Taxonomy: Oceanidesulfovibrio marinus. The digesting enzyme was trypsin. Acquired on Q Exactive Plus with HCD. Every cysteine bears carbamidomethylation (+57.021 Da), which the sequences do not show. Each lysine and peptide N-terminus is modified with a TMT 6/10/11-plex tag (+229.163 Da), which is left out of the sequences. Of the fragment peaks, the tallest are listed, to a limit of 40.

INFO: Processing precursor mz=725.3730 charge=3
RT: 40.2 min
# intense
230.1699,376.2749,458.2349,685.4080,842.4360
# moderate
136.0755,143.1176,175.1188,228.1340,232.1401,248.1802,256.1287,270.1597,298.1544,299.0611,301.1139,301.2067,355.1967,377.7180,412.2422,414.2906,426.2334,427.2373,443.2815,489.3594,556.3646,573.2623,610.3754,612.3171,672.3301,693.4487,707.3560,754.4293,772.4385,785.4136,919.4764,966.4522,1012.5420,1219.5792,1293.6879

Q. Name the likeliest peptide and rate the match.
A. NVLESM(ox)QDGLGIVDPEGR (prob. 99%)

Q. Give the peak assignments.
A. {"y1": 175.1188, "y2": 232.1401, "y4": 458.2349, "y5": 573.2623, "y6": 672.3301, "y7": 785.4136, "y8": 842.4360, "y10": 1012.5420, "b2": 443.2815, "b3": 556.3646, "b4": 685.4080, "b5": 772.4385, "b6": 919.4764, "b9": 1219.5792, "b5-H2O": 754.4293, "GLG internal": 228.1340, "QDG internal": 301.1139, "tag ion": 230.1699}

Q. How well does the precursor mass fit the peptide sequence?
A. Calculated m/z: 725.3702; error: +3.9 ppm.

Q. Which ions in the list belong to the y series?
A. y1, y2, y4, y5, y6, y7, y8 and y10.

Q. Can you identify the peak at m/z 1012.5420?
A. m/z 1012.5420 is due to y10, that is, the last 10 residues (GLGIVDPEGR), charge 1+.